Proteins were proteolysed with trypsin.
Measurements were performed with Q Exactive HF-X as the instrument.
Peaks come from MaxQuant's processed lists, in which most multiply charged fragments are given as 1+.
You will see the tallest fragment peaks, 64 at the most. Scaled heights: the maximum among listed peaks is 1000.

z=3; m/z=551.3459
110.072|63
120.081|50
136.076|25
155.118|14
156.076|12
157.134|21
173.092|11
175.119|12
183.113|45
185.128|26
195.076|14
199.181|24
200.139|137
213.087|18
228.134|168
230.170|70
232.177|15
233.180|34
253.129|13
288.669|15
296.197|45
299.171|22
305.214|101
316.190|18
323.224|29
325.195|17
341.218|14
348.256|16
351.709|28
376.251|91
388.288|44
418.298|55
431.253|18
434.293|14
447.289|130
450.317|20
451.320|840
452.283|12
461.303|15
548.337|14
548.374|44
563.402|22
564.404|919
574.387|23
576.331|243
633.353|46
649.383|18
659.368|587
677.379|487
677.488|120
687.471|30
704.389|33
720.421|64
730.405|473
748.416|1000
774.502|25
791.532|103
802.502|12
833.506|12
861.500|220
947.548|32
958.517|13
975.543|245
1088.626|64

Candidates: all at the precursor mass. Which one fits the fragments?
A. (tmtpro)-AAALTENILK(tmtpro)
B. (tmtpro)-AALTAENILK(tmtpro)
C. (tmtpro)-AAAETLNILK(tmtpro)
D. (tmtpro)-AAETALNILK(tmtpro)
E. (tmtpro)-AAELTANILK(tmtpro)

The answer is D. Count the b and y ions that match: 9 for A, 9 for B, 10 for C, 12 for D and 10 for E.

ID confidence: 0.99
Ion assignments: 451.320 (y1); 564.404 (y2); 677.488 (y3); 791.532 (y4); 376.251 (b1); 447.289 (b2); 576.331 (b3); 677.379 (b4); 748.416 (b5); 861.500 (b6); 975.543 (b7); 1088.626 (b8); 434.293 (y1-NH3); 774.502 (y4-NH3); 659.368 (b4-H2O); 730.405 (b5-H2O); 958.517 (b7-NH3); 348.256 (a1); 548.337 (a3); 649.383 (a4); 720.421 (a5); 833.506 (a6); 947.548 (a7); 157.134 (internal AL-CO); 173.092 (internal TA); 185.128 (internal AL); 200.139 (internal LN-CO); 228.134 (internal LN); 299.171 (internal ALN); 341.218 (internal LNI); 305.214 (whole tag)